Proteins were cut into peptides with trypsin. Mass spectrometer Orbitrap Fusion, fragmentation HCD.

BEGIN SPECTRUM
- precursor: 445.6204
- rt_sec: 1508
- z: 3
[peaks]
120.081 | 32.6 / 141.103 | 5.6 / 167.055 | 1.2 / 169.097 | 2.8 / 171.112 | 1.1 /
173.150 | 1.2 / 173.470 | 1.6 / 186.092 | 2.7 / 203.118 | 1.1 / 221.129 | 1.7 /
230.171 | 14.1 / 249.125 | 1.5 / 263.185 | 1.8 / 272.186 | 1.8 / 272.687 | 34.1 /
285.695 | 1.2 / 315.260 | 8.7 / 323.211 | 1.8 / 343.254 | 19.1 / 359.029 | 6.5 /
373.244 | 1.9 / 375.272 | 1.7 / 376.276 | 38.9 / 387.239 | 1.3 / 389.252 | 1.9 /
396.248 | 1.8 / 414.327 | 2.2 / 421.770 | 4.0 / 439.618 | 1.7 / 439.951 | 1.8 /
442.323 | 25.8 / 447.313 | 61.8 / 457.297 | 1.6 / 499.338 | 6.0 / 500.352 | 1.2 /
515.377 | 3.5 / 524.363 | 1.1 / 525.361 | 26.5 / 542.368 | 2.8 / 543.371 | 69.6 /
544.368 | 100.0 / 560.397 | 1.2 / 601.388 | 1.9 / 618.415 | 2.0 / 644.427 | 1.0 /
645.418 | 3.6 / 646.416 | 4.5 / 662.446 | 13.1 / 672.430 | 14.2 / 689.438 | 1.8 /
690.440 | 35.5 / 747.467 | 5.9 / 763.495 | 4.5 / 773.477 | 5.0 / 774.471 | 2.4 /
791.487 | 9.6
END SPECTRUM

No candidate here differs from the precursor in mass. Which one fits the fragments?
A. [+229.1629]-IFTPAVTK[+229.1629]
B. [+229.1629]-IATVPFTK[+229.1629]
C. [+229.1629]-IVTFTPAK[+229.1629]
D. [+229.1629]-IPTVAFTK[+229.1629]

Answer: C, [+229.1629]-IVTFTPAK[+229.1629]. For the b and y ions, the match counts are 2 for A, 2 for B, 11 for C and 2 for D.

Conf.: near certain, 99%
Annotated peaks: 544.368 -> y3, 543.371 -> b3, 447.313 -> y2, 376.276 -> y1, 690.440 -> b4, 272.687 -> y3(2+), 120.081 -> Imm-F, 525.361 -> b3-18, 442.323 -> b2, 343.254 -> b1, 672.430 -> b4-18, 230.171 -> tag ion, 662.446 -> a4, 791.487 -> b5, 315.260 -> a1, 141.103 -> internal PA-28, 773.477 -> b5-18, 763.495 -> a5, 645.418 -> y4, 515.377 -> a3, 169.097 -> internal PA, 774.471 -> y5-18, 414.327 -> a2, 439.951 -> precursor-18(3+) 13C, 323.211 -> y4(2+), 439.618 -> precursor-18(3+), 221.129 -> internal TF-28, 249.125 -> internal TF